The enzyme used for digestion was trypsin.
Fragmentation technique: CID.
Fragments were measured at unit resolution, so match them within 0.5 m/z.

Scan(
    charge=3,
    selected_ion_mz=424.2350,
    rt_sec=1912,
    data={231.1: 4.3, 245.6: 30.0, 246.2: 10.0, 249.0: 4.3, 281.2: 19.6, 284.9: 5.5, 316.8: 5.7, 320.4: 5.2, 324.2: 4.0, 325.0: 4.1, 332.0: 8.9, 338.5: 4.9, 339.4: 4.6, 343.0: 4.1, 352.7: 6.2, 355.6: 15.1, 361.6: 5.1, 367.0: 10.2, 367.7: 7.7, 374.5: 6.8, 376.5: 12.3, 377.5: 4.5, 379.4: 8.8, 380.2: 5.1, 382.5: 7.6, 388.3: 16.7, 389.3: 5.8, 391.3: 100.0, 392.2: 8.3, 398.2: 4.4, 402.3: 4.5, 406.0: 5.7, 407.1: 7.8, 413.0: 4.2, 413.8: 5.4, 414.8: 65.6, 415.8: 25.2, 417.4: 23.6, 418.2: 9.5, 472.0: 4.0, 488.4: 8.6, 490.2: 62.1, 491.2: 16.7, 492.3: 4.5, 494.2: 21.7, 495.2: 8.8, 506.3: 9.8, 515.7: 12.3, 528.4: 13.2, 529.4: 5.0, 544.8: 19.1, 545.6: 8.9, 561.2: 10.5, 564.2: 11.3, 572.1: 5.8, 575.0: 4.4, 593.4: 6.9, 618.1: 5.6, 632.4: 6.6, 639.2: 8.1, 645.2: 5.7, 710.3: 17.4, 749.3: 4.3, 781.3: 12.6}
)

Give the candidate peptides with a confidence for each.
KNLDPAAAPFAR (almost certain)

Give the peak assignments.
y4 (490.2) | y4++ (245.6) | y5 (561.2) | y5++ (281.2) | y6 (632.4) | y6++ (316.8) | b6 (639.2) | b7 (710.3) | b7++ (355.6) | b8 (781.3) | b8++ (391.3) | y4 iso1 (491.2)

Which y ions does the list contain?
y4, y5 and y6.

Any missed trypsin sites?
1 altogether: after K1.

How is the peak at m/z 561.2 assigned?
The m/z 561.2 peak is y5, meaning the last 5 residues (APFAR), charge 1+.